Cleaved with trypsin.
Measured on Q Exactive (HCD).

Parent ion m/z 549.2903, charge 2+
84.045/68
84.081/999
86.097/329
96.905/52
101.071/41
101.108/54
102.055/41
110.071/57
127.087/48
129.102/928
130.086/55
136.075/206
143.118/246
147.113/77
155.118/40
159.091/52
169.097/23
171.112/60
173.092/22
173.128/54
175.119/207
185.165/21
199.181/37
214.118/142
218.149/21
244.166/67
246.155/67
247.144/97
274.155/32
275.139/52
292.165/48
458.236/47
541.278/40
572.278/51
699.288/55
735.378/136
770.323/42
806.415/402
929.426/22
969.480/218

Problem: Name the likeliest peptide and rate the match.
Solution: KYAGENFLR 0.99

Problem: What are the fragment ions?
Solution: 175.12 y1, 735.38 y6, 806.42 y7, 969.48 y8, 292.17 b2, 275.14 b5²⁺, 274.16 b2-H2O, 101.11 a1, 84.05 immonium E-H2O, 84.08 immonium K-NH3, 86.10 immonium L/I, 102.06 immonium E, 136.08 immonium Y

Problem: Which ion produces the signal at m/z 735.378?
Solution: You are looking at y6 at m/z 735.378, which corresponds to the last 6 residues (GENFLR), charge 1+.

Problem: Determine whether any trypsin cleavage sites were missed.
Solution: 1 (after K1).